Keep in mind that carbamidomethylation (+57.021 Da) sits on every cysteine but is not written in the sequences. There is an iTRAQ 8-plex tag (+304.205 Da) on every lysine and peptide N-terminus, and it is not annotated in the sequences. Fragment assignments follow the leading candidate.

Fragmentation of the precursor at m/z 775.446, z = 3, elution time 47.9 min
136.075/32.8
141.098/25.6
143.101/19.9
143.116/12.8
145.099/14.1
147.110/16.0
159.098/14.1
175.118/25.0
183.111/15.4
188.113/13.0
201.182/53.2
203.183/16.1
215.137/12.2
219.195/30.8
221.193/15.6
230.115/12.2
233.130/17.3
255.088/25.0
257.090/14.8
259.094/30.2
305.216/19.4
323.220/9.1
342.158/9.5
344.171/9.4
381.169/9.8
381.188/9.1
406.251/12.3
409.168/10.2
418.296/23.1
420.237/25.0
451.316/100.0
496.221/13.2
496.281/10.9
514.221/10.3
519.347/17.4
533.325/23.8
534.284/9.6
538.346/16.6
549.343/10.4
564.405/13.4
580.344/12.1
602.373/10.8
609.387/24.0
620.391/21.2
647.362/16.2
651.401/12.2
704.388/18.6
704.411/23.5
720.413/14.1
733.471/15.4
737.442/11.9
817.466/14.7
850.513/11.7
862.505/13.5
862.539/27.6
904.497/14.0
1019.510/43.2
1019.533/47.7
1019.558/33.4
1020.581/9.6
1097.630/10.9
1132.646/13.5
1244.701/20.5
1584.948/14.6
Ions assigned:
451.316 → y1
538.346 → y2
609.387 → y3
737.442 → y4
850.513 → y5
420.237 → b1
534.284 → b3
647.362 → b4
704.388 → b5
817.466 → b6
904.497 → b7
1019.533 → b8
720.413 → y4-NH3
Leading candidate: N(+0.98)GGLGLSDIITQIQASK
Assignment confidence: secure
Monoisotopic mass: 2323.3208 Da
Share of listed intensity explained: 26%
Bonds covered: 12 of 16
Precursor neutral mass: 2323.316 Da
Order taken from the database: I9-Q12

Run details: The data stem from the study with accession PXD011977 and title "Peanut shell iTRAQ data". The sample comes from Arachis hypogaea. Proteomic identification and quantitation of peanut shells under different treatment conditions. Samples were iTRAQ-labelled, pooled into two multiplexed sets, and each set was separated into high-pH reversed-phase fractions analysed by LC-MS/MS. Sample conditions: run type: fraction series; material: shell; extract: high-pH reversed-phase peptide fraction; itraq channels: mixed treatment conditions. Digestion enzyme: trypsin. MS/MS acquired on TripleTOF 5600.